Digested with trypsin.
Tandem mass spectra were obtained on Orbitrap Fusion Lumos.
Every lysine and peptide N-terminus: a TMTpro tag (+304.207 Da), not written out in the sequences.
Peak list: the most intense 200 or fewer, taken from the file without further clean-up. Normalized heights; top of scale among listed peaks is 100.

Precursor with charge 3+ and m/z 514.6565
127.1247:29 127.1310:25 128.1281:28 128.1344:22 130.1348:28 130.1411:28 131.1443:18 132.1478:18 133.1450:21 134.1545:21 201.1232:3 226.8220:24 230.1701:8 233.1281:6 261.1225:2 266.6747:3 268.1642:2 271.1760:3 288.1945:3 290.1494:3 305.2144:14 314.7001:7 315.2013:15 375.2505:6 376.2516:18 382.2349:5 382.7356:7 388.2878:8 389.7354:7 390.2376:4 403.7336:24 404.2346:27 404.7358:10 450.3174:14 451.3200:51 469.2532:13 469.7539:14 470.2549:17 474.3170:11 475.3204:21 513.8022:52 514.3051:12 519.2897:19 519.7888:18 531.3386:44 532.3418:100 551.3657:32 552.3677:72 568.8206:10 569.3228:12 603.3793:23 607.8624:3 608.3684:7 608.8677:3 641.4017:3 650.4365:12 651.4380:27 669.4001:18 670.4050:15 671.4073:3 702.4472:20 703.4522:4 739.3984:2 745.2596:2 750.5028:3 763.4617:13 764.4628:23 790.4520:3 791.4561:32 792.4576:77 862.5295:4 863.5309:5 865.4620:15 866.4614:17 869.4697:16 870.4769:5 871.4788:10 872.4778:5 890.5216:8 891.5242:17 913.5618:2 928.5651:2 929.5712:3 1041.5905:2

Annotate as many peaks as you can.
451.3200	y1
552.3677	y2
651.4380	y3
750.5028	y4
913.5618	y5
376.2516	b1
475.3204	b2
532.3418	b3
792.4576	b5
891.5242	b6
764.4628	a5
863.5309	a6
305.2144	whole tag
127.1247	reporter
127.1310	reporter
128.1281	reporter
128.1344	reporter
130.1348	reporter
130.1411	reporter
131.1443	reporter
132.1478	reporter
133.1450	reporter
134.1545	reporter

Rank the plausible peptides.
AVGPYVVTK
Estimated probability: 99%

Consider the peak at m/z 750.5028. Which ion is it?
The annotation at m/z 750.5028 is y4, which stands for the last 4 residues (VVTK), charge 1+.